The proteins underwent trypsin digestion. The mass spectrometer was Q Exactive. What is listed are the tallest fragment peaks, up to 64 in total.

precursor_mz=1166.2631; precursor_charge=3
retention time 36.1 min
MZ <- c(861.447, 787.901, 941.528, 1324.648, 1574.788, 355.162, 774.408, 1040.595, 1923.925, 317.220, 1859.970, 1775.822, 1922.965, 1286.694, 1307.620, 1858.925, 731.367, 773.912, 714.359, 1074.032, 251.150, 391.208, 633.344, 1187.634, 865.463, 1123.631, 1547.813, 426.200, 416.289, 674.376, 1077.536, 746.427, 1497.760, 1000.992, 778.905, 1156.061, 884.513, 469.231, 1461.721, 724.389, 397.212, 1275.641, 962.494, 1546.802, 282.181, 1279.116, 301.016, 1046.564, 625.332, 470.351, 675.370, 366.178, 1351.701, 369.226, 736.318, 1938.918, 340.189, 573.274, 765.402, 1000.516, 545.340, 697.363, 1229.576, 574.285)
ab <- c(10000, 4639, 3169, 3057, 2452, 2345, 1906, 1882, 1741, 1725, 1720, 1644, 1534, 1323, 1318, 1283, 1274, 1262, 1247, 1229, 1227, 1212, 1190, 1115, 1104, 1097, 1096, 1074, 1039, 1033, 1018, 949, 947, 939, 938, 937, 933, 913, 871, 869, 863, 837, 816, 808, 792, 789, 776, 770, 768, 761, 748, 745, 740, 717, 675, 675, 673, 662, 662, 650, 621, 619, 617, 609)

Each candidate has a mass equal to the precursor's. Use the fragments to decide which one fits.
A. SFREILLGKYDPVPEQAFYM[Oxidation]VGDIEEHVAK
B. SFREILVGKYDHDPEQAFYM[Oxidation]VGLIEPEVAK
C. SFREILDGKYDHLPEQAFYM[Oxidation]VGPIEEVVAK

Option C. Count the b and y ions that match: 4 for A, 4 for B and 21 for C.

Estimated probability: 0.90
Annotation: y_3 (317.220), y_4 (416.289), y_6 (674.376), y_8 (884.513), y_9 (941.528), y_10 (1040.595), y_11 (1187.634), y_13 (1497.760), y_17 (1922.965), b_3 (391.208), b_5 (633.344), b_6 (746.427), b_7 (861.447), b_9 (1046.564), b_11 (1324.648), b_12 (1461.721), b_12++ (731.367), b_13 (1574.788), b_13++ (787.901), b_17++ (1000.516), b_18++ (1074.032), y_11-CH4SO (1123.631), y_12-CH4SO (1286.694), b_11-NH3 (1307.620), b_13-H2O++ (778.905), a_13 (1546.802), int HL (251.150), int LPE (340.189), int PEQ (355.162), int DHL (366.178), int PEQA (426.200), int PIEE (469.231), a_13 isotope (1547.813)